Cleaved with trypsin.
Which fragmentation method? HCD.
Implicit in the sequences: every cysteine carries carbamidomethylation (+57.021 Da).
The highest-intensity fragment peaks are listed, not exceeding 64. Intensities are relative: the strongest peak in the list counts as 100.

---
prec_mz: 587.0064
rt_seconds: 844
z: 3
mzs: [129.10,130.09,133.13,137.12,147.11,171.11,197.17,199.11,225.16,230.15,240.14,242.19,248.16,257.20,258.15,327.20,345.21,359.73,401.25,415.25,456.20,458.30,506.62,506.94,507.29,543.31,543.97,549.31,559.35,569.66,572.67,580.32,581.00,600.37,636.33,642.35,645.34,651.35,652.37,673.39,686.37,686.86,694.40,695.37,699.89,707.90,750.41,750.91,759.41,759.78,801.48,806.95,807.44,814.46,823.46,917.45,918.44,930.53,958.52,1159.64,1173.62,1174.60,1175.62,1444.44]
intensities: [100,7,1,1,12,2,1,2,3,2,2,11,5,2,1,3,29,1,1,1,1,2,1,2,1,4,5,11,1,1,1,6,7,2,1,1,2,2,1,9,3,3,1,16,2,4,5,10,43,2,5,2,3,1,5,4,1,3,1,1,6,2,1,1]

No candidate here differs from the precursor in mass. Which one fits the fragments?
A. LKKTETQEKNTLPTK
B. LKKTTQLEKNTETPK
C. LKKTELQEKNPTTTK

Best fit: A
b and y ions that find a matching peak: 21 for A, 8 for B and 10 for C.

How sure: near certain
Peak annotations: 147.11 = y1, 248.16 = y2, 345.21 = y3, 458.30 = y4, 559.35 = y5, 673.39 = y6, 801.48 = y7, 401.25 = y7^2, 930.53 = y8, 1159.64 = y10, 580.32 = y10^2, 695.37 = y12^2, 759.41 = y13^2, 506.62 = y13^3, 823.46 = y14^2, 549.31 = y14^3, 242.19 = b2, 600.37 = b5, 415.25 = b7^2, 958.52 = b8, 651.35 = b11^2, 707.90 = b12^2, 806.95 = b14^2, 129.10 = y1-H2O, 130.09 = y1-NH3, 230.15 = y2-H2O, 327.20 = y3-H2O, 636.33 = y11-NH3^2, 686.37 = y12-H2O^2, 686.86 = y12-NH3^2, 750.41 = y13-H2O^2, 750.91 = y13-NH3^2, 814.46 = y14-H2O^2, 225.16 = b2-NH3, 642.35 = b11-H2O^2, 581.00 = parent-H2O^3, 171.11 = internal PT-CO, 199.11 = internal PT, 240.14 = internal EK-H2O, 257.20 = internal KK, 258.15 = internal EK